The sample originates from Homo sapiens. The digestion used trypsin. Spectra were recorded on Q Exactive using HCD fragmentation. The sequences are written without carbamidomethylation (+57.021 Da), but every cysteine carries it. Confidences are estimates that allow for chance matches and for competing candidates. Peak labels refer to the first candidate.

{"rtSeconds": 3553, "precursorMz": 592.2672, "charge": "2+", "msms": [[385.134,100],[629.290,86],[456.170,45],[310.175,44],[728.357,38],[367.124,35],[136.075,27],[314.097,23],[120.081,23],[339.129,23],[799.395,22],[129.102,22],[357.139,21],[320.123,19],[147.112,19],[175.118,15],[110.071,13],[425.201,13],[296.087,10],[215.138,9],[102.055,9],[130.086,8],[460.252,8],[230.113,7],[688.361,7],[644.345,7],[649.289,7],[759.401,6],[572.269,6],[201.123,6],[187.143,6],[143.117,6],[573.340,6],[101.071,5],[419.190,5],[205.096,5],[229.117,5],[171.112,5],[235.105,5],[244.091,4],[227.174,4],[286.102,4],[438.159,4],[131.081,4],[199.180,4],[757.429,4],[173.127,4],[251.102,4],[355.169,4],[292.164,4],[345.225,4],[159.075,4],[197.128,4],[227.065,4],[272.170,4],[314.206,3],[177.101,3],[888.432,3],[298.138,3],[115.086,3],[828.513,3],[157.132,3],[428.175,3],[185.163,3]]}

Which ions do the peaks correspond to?
101.071 is imm. Q, 120.081 is imm. F, 129.102 is y1-H2O, 130.086 is y1-NH3, 131.081 is internal SA-CO, 136.075 is imm. Y, 143.117 is internal AV-CO, 147.112 is y1, 159.075 is internal SA, 171.112 is internal AV, 177.101 is internal GF-CO, 205.096 is internal GF, 227.065 is b2, 230.113 is internal SAA, 286.102 is a3, 292.164 is y2-H2O, 296.087 is b3-H2O, 310.175 is y2, 314.097 is b3, 320.123 is internal GFD, 357.139 is a4, 367.124 is b4-H2O, 385.134 is b4, 419.190 is internal VGFD, 425.201 is y3, 428.175 is a5, 438.159 is b5-H2O, 456.170 is b5, 572.269 is y4, 629.290 is y5, 728.357 is y6, 799.395 is y7

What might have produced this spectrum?
(pyro)-QDSAAVGFDYK (very strong, 99%)

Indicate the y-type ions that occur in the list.
y1, y2, y3, y4, y5, y6 and y7.

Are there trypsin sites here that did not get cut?
No, none.

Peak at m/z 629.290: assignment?
m/z 629.290: y5, the last 5 residues (GFDYK), charge 1+.